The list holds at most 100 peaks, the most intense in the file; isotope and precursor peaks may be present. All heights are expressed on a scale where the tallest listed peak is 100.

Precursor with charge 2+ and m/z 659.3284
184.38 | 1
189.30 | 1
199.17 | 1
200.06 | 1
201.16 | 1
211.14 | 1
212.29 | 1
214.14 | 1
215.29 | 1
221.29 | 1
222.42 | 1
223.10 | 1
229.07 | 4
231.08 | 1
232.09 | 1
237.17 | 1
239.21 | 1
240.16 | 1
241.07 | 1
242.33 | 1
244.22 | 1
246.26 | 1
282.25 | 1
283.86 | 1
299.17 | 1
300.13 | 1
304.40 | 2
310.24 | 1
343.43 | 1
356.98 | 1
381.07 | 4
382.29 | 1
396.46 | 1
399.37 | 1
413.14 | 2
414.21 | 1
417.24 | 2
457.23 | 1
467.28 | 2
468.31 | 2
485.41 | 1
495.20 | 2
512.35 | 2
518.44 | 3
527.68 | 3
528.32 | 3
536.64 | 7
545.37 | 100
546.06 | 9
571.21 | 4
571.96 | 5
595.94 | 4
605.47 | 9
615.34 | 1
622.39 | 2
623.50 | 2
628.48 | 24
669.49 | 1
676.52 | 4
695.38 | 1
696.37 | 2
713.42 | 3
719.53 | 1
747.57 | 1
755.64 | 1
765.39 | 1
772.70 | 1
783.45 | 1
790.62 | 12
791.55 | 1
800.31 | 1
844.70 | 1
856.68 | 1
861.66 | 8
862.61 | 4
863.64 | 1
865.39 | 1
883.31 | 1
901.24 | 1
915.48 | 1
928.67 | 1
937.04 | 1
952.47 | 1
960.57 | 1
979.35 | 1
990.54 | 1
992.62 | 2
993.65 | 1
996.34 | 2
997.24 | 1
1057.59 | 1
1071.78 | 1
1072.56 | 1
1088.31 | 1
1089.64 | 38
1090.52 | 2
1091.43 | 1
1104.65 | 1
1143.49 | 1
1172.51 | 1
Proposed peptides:
1) (+26)-TTPMANASTIER (85%)
Precursor error: +2.1 ppm; Explained intensity: 63%; Backbone bonds with an ion: 10 of 11; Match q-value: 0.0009
What each peak is: 304.40 [y2]; 417.24 [y3]; 518.44 [y4]; 605.47 [y5]; 676.52 [y6]; 790.62 [y7]; 861.66 [y8]; 992.62 [y9]; 1089.64 [y10]; 545.37 [y10(2+)]; 595.94 [y11(2+)]; 528.32 [b5]; 713.42 [b7]; 791.55 [y7 iso1]; 862.61 [y8 iso1]; 993.65 [y9 iso1]; 1090.52 [y10 iso1]

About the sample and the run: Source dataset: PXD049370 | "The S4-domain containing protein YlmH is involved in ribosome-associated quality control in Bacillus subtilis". Material from Bacillus subtilis subsp. subtilis str. 168 was analysed. Sample details: strain: 168; material: cells; medium: LB; extract: anti-FLAG affinity pull-down, in-gel tryptic digest. The peptides come from proteins digested with trypsin. MS/MS acquired on Q Exactive Plus. Expect fragment mass errors of up to 0.5 m/z.